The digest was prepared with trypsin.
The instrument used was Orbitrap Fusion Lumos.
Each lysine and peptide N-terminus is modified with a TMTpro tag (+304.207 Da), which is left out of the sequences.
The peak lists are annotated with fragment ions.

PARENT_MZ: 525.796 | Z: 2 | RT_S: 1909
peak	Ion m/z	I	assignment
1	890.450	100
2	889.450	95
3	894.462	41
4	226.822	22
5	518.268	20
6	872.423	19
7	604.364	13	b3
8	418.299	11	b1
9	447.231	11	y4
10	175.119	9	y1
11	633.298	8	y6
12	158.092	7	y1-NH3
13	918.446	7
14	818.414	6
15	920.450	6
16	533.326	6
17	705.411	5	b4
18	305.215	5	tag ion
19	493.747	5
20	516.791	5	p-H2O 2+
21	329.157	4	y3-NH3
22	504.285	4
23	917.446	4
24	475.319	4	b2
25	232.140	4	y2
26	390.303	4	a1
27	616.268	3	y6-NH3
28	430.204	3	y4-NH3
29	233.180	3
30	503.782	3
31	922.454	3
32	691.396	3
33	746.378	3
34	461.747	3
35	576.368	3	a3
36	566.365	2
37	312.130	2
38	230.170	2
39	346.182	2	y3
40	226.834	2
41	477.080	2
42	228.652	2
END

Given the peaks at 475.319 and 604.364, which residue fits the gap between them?
The interval measures 129.045 and matches glutamate (E), residue mass 129.043.

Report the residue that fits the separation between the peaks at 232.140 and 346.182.
Observed 114.042, residue mass 114.043, matched to asparagine (N).

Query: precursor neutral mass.
1049.577 Da. Working: subtract the proton mass 1.00728 from the m/z, then multiply by 2.

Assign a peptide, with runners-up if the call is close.
#1 IGETNGR (good)

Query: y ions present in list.
y1, y2, y3, y4 and y6.

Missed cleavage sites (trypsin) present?
Missed sites: 0.

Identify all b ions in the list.
b1, b2, b3 and b4.

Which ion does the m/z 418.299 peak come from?
What appears at m/z 418.299 is b1, namely the first residue (I), charge 1+.